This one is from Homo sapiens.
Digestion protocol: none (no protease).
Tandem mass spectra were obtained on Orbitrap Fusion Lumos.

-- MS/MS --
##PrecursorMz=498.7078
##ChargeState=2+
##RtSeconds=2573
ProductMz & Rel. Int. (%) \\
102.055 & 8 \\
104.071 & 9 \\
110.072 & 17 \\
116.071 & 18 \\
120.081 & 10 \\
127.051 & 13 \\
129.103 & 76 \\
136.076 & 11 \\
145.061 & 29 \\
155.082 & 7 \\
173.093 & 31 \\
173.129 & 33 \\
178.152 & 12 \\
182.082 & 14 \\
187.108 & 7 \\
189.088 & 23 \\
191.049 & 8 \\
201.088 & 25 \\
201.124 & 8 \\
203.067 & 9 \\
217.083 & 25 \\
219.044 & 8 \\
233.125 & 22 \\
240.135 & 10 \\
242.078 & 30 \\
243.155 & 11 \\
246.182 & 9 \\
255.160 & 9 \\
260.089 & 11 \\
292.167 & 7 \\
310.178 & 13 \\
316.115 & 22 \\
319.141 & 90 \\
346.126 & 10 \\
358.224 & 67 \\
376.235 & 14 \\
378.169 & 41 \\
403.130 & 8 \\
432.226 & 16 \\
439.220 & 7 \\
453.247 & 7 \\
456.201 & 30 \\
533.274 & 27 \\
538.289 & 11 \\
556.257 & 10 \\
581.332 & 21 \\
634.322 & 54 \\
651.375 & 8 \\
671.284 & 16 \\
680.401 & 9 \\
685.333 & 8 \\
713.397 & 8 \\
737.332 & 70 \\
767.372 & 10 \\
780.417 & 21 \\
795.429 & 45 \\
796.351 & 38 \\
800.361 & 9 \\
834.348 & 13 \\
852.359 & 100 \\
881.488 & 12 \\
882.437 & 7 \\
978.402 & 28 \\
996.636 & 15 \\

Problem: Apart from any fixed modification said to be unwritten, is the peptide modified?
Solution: No modification to report.

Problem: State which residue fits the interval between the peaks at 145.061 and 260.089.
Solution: The spacing of 115.028 matches aspartate (D), whose residue mass is 115.027.

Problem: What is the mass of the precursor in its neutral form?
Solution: (m/z − 1.00728) × 2 = 995.401 Da.

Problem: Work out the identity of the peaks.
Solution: 852.359 is y7, 319.141 is y2, 737.332 is y6, 634.322 is y5, 242.078 is b3-H2O, 145.061 is b2, 533.274 is y4, 110.072 is H immonium, 432.226 is y3, 182.082 is y1, 834.348 is y7-H2O, 127.051 is b2-H2O, 260.089 is b3, 136.076 is Y immonium, 453.247 is TTIH internal

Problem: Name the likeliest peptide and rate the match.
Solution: GSDCTTIHY [0.99]

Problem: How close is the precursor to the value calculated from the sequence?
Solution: Taking 498.7082 as the calculated m/z, the error equals -0.8 ppm.